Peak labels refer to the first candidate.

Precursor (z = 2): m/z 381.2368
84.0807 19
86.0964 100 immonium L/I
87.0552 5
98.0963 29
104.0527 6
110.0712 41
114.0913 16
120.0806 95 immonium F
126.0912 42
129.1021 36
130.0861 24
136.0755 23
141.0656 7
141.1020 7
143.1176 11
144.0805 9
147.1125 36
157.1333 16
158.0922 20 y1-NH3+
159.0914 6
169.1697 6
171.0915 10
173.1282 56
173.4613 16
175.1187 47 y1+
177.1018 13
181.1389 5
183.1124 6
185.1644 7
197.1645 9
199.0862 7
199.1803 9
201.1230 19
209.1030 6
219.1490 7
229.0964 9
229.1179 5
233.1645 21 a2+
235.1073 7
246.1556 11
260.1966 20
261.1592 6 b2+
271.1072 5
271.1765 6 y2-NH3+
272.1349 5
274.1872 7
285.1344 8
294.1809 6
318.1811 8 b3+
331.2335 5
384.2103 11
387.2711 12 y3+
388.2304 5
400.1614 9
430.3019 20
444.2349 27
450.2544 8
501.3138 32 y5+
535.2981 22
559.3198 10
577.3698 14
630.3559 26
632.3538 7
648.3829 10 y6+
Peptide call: LFGGVIR (85%); else something unlisted (15%)
Mods: none | Precursor mass error: -0.7 ppm | Intensity explained: 32% | Backbone bonds with an ion: 5 of 6 | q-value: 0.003 | Observed mass: 760.459 Da | Termini: one end was not made by the enzyme | Order taken from the database: V5-I6

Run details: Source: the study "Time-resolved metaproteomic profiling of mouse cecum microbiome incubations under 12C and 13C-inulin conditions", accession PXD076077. Digestion: trypsin. Instrument = Orbitrap Fusion; fragmentation = HCD.